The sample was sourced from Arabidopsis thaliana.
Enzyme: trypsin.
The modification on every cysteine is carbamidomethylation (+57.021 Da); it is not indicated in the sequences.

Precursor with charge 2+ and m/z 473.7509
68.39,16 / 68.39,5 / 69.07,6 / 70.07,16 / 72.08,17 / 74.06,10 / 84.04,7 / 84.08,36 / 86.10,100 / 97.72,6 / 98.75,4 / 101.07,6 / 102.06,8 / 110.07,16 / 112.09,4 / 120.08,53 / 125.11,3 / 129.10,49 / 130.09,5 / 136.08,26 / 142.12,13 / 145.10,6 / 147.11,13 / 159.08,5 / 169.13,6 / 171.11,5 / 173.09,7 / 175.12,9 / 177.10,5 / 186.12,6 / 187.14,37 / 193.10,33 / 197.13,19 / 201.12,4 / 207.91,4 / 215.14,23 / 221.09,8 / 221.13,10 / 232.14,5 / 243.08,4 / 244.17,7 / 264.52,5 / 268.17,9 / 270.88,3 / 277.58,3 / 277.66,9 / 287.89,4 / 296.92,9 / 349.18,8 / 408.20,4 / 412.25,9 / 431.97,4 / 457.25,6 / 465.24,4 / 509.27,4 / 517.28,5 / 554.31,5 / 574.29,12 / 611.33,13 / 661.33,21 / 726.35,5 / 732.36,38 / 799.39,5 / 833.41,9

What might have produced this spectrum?
ITASGGEVGR [0.99]

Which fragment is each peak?
72.08 imm(V)
74.06 imm(T)
84.04 imm(E-H2O)
86.10 imm(L/I)
102.06 imm(E)
112.09 imm(R-NH3)
175.12 y(1)
187.14 a(2)
197.13 b(2)-H2O
215.14 b(2)
232.14 y(2)
268.17 b(3)-H2O
408.20 y(9)-H2O²⁺
465.24 parent-NH3²⁺
517.28 y(5)
574.29 y(6)
661.33 y(7)
732.36 y(8)
833.41 y(9)

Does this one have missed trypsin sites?
There are none.

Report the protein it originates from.
Probable protein phosphatase 2C 5 (At1g09160, O80492), residues 183 to 192.

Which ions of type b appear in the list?
b2.

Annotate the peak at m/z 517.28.
The annotation at m/z 517.28 is y(5), which stands for the last 5 residues (GEVGR), charge 1+.